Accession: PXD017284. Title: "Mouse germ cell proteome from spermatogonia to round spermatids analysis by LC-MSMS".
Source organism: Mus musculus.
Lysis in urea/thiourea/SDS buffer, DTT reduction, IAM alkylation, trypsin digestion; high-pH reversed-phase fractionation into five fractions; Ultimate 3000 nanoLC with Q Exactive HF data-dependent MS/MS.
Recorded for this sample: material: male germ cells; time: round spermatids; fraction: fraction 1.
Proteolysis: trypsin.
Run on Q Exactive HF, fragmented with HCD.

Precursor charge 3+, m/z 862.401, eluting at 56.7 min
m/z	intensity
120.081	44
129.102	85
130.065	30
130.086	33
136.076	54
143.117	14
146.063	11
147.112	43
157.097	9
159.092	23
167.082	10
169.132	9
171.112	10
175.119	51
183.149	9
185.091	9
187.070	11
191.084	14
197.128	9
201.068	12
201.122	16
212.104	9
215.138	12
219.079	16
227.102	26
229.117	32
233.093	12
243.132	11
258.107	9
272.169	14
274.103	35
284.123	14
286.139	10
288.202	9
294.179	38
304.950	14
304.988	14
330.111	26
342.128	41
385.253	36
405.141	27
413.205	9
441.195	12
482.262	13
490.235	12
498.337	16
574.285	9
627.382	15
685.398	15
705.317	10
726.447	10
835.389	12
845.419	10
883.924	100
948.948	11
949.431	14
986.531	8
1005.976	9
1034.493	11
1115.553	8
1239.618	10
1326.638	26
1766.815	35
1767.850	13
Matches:
#1 MSEGIDSVPEDVSGTKDDQISTFK 0.90
Modifications: none
Chemical formula: C108H173N27O44S
Share of listed intensity explained: 50%
Bonds covered: 10 of 23
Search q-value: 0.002
From protein: Fibrous sheath CABYR-binding protein (Fscb, A1EGX6)
Residues: 1040-1063
Marked peaks: 120.08 (immonium F), 129.10 (y1-H2O+), 130.09 (y1-NH3+), 147.11 (y1+), 191.08 (a2+), 201.07 (b2-H2O+), 219.08 (b2+), 274.10 (internal-SEG), 286.14 (internal-GID), 294.18 (y2+), 330.11 (b3-H2O+), 342.13 (internal-PED), 405.14 (b4+), 441.20 (internal-VPED), 482.26 (y4+), 835.39 (y15++), 883.92 (y16++), 1034.49 (y19++), 1239.62 (y11+), 1326.64 (y12+), 1766.82 (y16+)